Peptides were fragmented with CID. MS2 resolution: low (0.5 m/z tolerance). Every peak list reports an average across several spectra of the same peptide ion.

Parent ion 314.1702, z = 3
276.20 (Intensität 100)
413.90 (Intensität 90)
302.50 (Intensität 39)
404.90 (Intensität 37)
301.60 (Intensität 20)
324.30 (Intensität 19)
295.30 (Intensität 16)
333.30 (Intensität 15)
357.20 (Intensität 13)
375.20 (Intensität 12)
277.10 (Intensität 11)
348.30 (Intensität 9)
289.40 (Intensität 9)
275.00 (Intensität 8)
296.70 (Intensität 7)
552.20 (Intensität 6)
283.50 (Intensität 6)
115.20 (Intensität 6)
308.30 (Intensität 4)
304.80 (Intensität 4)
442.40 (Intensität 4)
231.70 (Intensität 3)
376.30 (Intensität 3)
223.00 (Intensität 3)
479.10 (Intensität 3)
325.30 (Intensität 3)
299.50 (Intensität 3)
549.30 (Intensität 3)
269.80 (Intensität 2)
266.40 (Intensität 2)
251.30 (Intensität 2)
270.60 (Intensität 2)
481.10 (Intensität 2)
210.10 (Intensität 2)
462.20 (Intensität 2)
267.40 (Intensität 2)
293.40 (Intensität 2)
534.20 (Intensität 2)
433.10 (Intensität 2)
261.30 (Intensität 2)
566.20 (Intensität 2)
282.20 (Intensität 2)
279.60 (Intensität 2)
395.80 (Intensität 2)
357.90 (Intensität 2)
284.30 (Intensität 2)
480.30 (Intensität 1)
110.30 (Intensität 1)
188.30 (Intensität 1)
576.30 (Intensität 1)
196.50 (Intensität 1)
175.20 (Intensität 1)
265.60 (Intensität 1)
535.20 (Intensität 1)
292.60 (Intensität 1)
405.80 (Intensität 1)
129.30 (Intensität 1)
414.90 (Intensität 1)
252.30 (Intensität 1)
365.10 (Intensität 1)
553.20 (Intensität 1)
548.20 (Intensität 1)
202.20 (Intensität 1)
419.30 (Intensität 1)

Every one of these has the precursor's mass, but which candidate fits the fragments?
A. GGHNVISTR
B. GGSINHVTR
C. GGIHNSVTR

C
Matches among the b and y ions: 8 for A, 11 for B and 16 for C.

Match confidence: near certain
What each peak is:
- 276.20: y2
- 375.20: y3
- 413.90: y7^2
- 442.40: y8^2
- 295.30: y8^3
- 479.10: b5
- 333.30: b7^2
- 348.30: y6-H2O^2
- 404.90: y7-H2O^2
- 210.10: b3-H2O
- 324.30: b7-H2O^2
- 357.20: y6^2 or y3-H2O
- 376.30: y3 isotope